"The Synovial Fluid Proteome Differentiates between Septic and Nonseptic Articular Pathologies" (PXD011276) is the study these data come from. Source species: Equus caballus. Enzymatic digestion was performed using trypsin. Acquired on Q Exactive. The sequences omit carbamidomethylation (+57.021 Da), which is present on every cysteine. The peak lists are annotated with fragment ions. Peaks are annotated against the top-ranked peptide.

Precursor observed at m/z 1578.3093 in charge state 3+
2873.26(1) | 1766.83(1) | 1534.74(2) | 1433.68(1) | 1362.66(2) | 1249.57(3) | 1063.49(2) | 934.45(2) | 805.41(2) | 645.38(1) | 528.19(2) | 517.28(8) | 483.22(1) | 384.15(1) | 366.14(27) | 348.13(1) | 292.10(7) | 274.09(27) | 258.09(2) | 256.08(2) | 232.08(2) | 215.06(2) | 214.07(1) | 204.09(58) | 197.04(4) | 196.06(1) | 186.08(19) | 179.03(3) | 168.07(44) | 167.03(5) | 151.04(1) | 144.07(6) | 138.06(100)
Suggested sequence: not identified
Precursor neutral mass: 4731.906 Da